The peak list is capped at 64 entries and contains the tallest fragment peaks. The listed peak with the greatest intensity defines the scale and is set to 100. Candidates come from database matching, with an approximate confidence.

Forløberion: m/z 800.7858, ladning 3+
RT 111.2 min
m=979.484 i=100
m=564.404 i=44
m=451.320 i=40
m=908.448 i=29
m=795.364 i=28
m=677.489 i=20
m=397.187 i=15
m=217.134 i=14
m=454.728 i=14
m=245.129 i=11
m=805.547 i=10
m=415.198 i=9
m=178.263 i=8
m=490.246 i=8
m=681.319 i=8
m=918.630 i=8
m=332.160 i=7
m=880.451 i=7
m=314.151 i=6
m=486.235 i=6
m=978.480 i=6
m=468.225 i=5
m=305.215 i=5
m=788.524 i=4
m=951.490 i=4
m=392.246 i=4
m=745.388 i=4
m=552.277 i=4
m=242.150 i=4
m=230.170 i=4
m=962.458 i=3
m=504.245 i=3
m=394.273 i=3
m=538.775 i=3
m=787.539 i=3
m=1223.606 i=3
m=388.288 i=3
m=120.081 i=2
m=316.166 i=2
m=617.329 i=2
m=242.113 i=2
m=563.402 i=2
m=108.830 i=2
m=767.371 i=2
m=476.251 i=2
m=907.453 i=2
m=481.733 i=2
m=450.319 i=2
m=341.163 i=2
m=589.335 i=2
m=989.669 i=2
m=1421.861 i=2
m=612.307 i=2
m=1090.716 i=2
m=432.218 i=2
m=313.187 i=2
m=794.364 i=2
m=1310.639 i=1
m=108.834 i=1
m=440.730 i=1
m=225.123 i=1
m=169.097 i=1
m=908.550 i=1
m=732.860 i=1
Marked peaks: 120.08 = F immonium; 169.10 = int(AP); 217.13 = int(PF-CO); 242.15 = int(LQ); 245.13 = int(PF); 305.22 = intact tag; 313.19 = int(ALQ); 314.15 = int(PFS-H2O); 316.17 = int(APF); 332.16 = int(PFS); 392.25 = b1; 451.32 = y1; 504.25 = int(PFSTA); 552.28 = b2; 564.40 = y2; 617.33 = int(PFSTAL); 677.49 = y3; 681.32 = b3; 767.37 = a4; 787.54 = y4-H2O; 788.52 = y4-NH3; 795.36 = b4; 805.55 = y4; 880.45 = a5; 908.45 = b5; 918.63 = y5; 951.49 = a6; 962.46 = b6-NH3; 979.48 = b6; 989.67 = y6; 1090.72 = y7; 1223.61 = b8; 1310.64 = b9; 1421.86 = y10
Proposed sequence: [TMTpro]-SC[Carbamidomethyl]ENLAPFSTALQLLK[TMTpro] (confidence 99%)
PTMs: a TMTpro tag on the N-terminus, carbamidomethylation on C2 and a TMTpro tag on K16; Elemental formula: C95[13C]14H180N22[15N]4O31S; Calculated monoisotopic mass: 2399.3380 Da; Precursor mass error: -1.0 ppm; Share of listed intensity explained: 77%; Protein's organism: Mus musculus; Neutral mass: 2399.336 Da; Order taken from the database: P7-F8

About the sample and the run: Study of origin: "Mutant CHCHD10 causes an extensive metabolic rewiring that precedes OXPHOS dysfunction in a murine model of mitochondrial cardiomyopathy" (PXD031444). Sample species: Mus musculus. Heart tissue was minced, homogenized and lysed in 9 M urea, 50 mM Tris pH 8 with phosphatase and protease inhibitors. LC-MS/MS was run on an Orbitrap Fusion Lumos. Sample conditions: material: heart. The enzyme used for digestion was trypsin. Acquisition details: instrument Orbitrap Fusion Lumos, fragmentation HCD.